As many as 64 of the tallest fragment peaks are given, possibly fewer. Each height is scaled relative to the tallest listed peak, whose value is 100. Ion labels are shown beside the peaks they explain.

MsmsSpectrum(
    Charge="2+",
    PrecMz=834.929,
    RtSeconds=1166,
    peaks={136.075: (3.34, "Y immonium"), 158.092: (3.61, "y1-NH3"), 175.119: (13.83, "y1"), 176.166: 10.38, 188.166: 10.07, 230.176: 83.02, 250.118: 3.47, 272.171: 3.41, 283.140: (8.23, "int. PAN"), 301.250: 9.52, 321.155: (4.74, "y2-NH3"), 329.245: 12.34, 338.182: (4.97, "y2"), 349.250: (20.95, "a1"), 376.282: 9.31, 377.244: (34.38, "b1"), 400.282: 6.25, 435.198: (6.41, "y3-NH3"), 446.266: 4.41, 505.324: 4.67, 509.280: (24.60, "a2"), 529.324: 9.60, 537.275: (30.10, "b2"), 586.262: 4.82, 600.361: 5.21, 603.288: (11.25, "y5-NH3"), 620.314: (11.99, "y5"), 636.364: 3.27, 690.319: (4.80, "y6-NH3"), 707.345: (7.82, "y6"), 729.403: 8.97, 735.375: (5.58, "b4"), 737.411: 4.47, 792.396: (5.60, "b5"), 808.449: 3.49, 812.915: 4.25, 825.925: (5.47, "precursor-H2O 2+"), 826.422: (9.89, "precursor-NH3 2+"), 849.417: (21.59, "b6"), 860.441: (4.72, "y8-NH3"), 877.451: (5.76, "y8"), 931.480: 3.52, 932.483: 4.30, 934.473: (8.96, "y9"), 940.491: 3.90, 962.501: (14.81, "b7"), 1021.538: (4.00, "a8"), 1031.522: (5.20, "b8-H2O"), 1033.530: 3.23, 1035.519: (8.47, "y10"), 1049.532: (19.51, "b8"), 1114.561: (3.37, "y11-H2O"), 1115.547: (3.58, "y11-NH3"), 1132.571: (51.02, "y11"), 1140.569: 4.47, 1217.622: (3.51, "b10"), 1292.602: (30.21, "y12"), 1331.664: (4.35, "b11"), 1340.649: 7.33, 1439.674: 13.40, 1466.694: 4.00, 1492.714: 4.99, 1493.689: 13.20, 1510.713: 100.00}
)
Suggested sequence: (+229.16)-FC(+57.02)PTGGISPANYR (99%)
Formula: C71[13C]4H114N19[15N]O21S | Explained intensity: 53% | Cleavages seen: 11 of 12
Looks chimeric with: (+229.16)-VAEAEMATMEK(+229.16) (2+, m/z 834.44): b5 729.403, y4 737.411, y5 808.449, b7 931.480

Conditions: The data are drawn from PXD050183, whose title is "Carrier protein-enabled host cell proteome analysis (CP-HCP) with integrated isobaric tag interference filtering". Taxon: Escherichia coli. Conditions of this sample: strain: DH5-alpha; material: cell lysate digest; medium: LB broth. Proteins were subjected to digestion with trypsin. Tandem mass spectra were obtained on Orbitrap Fusion by means of HCD fragmentation.